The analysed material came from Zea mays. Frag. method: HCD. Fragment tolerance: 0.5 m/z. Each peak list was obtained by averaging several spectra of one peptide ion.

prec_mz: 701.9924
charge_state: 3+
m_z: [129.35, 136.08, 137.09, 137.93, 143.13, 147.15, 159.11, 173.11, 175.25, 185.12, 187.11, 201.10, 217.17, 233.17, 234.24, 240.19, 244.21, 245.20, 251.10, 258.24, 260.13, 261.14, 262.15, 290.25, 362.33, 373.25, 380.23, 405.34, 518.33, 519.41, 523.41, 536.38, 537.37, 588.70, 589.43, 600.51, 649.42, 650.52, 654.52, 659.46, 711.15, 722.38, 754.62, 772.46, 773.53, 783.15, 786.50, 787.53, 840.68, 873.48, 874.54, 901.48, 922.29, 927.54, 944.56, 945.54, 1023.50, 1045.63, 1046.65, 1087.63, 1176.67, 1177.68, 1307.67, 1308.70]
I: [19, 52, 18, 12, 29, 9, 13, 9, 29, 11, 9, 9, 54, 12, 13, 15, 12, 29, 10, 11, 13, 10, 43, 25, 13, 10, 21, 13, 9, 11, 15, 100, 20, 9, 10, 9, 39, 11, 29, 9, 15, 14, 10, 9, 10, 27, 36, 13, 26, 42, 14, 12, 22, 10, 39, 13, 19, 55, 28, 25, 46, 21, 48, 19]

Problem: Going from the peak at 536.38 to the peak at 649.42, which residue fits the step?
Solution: Gap 113.04: leucine or isoleucine (L/I), residue mass 113.08.

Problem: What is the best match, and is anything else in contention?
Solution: {"FNYDGSIMMTASHLPYTR": 0.99}

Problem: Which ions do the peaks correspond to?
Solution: 175.25 [y1], 536.38 [y4], 649.42 [y5], 786.50 [y6], 873.48 [y7], 944.56 [y8], 1045.63 [y9], 523.41 [y9 2+], 1176.67 [y10], 1307.67 [y11], 654.52 [y11 2+], 711.15 [y12 2+], 754.62 [y13 2+], 783.15 [y14 2+], 840.68 [y15 2+], 922.29 [y16 2+], 262.15 [b2], 258.24 [y2-H2O], 518.33 [y4-H2O], 927.54 [y8-NH3], 244.21 [b2-H2O], 245.20 [b2-NH3], 234.24 [a2], 136.08 [immonium Y], 537.37 [y4 iso1], 650.52 [y5 iso1], 787.53 [y6 iso1], 874.54 [y7 iso1], 945.54 [y8 iso1], 1046.65 [y9 iso1], 1177.68 [y10 iso1], 1308.70 [y11 iso1]

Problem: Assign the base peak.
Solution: Ion: y4. m/z: 536.38. Corresponds to the last 4 residues (PYTR), charge 1+.

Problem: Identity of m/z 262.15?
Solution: The annotation at m/z 262.15 is b2, which stands for the first 2 residues (FN), charge 1+.